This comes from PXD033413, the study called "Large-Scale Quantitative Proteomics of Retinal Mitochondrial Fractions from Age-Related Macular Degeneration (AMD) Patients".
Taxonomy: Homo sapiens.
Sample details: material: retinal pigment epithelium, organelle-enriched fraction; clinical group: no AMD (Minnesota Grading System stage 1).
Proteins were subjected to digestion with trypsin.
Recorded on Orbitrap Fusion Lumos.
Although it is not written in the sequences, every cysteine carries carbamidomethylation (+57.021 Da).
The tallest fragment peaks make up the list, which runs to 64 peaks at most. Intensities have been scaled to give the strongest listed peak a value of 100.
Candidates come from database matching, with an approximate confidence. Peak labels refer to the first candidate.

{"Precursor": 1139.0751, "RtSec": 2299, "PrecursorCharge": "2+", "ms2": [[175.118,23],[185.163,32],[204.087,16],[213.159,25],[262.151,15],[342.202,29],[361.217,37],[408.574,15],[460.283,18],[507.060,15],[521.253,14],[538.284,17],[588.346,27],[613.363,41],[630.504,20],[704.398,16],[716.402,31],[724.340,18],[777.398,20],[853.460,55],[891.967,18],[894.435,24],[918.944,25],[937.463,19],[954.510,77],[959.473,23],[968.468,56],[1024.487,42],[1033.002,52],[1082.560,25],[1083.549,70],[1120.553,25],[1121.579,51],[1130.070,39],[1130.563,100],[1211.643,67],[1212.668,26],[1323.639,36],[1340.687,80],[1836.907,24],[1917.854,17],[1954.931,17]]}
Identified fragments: y1 at 175.12, a2 at 185.16, b2 at 213.16, y2 at 262.15, b3 at 342.20, y3 at 361.22, y4 at 460.28, b5-NH3 at 521.25, b5 at 538.28, y5 at 588.35, y6 at 716.40, b7 at 724.34, y13^2 at 777.40, y7 at 853.46, y16^2 at 918.94, b9 at 937.46, y8 at 954.51, y17-H2O^2 at 959.47, y17^2 at 968.47, y18-NH3^2 at 1024.49, y18^2 at 1033.00, y9 at 1083.55, prec-H2O^2 at 1130.07, prec-NH3^2 at 1130.56, y10 at 1211.64, b12 at 1323.64, y11 at 1340.69
Proposed peptides:
1) LVEVN(-nh3)GENVEKETHQQVVSR | 0.70